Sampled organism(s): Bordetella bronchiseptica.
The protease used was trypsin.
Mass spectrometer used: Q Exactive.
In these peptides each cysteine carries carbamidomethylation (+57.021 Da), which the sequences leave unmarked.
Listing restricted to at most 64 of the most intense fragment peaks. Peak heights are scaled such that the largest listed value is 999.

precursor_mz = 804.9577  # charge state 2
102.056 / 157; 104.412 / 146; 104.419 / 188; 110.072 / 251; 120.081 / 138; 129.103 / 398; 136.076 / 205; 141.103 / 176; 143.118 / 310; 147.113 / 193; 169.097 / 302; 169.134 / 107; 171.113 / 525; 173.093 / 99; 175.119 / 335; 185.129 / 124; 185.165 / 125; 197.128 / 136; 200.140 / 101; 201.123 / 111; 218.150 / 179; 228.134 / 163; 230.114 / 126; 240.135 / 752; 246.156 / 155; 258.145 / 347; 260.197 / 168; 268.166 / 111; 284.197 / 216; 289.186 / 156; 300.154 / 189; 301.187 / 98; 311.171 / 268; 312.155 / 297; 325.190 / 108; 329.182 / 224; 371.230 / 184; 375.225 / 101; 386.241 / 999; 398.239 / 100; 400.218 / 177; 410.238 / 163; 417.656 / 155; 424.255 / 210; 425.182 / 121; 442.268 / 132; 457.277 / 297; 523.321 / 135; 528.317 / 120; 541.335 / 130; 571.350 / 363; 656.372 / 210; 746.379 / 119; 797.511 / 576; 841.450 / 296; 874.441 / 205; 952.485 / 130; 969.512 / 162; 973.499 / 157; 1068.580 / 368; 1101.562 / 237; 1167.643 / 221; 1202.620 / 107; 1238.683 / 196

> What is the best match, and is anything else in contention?
GTVIAVVQGQGAAAPAAK, probability 0.99

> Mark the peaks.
[(386.241, "y(4)"), (240.135, "b(3)-18"), (129.103, "y(1)-18"), (1068.580, "y(12)"), (258.145, "b(3)"), (457.277, "y(5)"), (841.450, "y(10)"), (311.171, "internal AAAP"), (1167.643, "y(13)"), (284.197, "internal VIA"), (424.255, "b(5)-18"), (656.372, "y(8)"), (1238.683, "y(14)"), (147.113, "y(1)"), (371.230, "b(4)"), (218.150, "y(2)"), (969.512, "y(11)"), (289.186, "y(3)"), (523.321, "b(6)-18"), (442.268, "b(5)"), (952.485, "y(11)-17"), (541.335, "b(6)"), (528.317, "y(6)"), (201.123, "y(2)-17"), (200.140, "y(2)-18"), (398.239, "internal AVVQ")]

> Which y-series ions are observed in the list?
y1, y2, y3, y4, y5, y6, y8, y10, y11, y12, y13 and y14.

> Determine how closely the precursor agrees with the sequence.
Calculated m/z: 804.9570; error: +0.8 ppm.

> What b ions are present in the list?
b3, b4, b5 and b6.

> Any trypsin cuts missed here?
Missed sites: 0.